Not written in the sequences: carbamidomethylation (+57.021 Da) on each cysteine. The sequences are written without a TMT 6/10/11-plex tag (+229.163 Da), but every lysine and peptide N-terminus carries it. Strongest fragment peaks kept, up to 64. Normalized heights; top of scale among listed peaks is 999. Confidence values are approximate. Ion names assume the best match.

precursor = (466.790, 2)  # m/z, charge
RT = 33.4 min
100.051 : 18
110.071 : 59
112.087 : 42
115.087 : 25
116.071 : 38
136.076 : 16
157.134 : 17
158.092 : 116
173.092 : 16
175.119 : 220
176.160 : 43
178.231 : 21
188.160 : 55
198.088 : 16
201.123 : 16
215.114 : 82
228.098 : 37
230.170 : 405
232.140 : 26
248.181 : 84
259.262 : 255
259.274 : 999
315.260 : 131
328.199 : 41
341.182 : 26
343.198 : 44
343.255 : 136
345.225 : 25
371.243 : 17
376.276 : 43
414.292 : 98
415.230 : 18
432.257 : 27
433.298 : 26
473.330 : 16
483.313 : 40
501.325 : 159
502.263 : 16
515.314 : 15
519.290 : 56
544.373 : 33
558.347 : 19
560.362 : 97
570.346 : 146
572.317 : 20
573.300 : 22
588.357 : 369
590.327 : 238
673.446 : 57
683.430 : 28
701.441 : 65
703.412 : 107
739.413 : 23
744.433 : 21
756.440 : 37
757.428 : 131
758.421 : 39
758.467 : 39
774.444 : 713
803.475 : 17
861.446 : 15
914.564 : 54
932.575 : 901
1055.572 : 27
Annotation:
mz,ion
175.119,y_1
232.140,y_2
345.225,y_3
432.257,y_4
519.290,y_5
590.327,y_6
343.255,b_1
414.292,b_2
501.325,b_3
588.357,b_4
701.441,b_5
758.467,b_6
158.092,y_1-17
215.114,y_2-17
328.199,y_3-17
415.230,y_4-17
502.263,y_5-17
572.317,y_6-18
573.300,y_6-17
483.313,b_3-18
570.346,b_4-18
683.430,b_5-18
315.260,a_1
473.330,a_3
560.362,a_4
673.446,a_5
932.575,precursor
112.087,immonium R-17
230.170,tag ion
Best candidate: IASSLGR
Confidence: 99%
Modified residues: only the fixed ones
Molecular formula: C37[13C]4H74N11[15N]O12
Calculated mass: 931.5654 Da
Intensity explained: 54%
Backbone bonds with an ion: 6 of 6
Organism: Bacillus subtilis

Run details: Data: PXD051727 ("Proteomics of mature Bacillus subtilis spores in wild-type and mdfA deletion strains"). The sample was obtained from Bacillus subtilis PY79. Experimental condition: strain: PY79; material: mature spores; extract: high pH reversed-phase peptide fraction; fraction: 5. Protein cleavage by trypsin. Analysis was carried out on Orbitrap Fusion.